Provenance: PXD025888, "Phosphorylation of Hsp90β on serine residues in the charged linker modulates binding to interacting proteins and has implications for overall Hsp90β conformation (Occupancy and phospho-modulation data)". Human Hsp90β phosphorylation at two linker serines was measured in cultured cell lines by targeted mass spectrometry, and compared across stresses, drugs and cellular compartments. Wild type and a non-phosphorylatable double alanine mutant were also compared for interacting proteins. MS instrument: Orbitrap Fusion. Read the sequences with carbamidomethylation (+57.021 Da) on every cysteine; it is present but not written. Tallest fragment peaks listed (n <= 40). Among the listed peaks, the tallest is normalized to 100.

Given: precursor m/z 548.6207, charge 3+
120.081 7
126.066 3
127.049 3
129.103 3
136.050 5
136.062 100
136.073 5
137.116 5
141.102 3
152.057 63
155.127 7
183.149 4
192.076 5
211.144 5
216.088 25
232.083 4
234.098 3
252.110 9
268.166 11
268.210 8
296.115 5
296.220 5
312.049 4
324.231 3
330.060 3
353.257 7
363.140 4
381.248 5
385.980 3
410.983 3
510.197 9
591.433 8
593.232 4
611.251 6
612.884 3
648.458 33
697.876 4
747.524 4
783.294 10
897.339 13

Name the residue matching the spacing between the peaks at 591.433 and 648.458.
The gap is 57.025, which matches glycine (G), residue mass 57.021.

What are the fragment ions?
- y1, 155.127
- y2, 268.210
- y5, 591.433
- y5++, 296.220
- y6, 648.458
- y7, 747.524
- b2, 252.110
- b4, 510.197
- b5, 611.251
- b7, 783.294
- b8, 897.339
- y1-H2O, 137.116
- b2-H2O, 234.098
- b3-H2O, 363.140
- b5-H2O, 593.232
- int(GPL), 268.166
- int(PLI), 324.231
- int(GPLI), 381.248

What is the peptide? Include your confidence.
#1 HNEETGDNVGPLIIK[Label:13C(6)15N(2)] - very strong

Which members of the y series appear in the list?
y1, y2, y5, y6 and y7.

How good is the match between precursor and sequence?
The mass error is -0.2 ppm, as the calculated m/z is 548.6208.

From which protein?
CDGSH iron-sulfur domain-containing protein 1 (CISD1, Q9NZ45), residues 90 to 104.

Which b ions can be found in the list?
b2, b4, b5, b7 and b8.